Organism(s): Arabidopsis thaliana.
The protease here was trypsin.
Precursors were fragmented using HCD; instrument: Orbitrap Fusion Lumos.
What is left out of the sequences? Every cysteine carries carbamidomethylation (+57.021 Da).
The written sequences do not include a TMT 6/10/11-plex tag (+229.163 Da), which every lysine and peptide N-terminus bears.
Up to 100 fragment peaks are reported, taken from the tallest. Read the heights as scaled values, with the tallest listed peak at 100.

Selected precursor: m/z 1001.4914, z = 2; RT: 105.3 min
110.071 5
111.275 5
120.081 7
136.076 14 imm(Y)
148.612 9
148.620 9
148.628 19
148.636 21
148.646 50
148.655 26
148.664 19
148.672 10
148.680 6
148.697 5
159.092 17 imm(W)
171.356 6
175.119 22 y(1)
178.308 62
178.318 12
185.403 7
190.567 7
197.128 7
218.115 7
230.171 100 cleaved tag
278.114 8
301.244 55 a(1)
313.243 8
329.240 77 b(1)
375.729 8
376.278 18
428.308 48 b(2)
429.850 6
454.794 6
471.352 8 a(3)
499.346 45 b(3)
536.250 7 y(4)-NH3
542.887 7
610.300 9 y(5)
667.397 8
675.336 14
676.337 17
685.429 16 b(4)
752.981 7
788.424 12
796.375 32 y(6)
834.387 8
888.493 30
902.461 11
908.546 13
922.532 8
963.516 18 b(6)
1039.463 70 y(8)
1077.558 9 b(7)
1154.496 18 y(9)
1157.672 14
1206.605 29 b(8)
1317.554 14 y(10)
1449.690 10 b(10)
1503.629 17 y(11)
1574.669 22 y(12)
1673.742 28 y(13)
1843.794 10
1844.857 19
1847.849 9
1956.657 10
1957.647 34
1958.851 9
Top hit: VVAWYDNEWGYSQR
P(correct): 99%
PTMs: only the fixed ones; Chemical formula: C90[13C]4H129N22[15N]O26; Calculated monoisotopic mass: 2000.9584 Da; Neutral mass: 2000.968 Da; Residues whose order the peaks leave open: Y11-Q13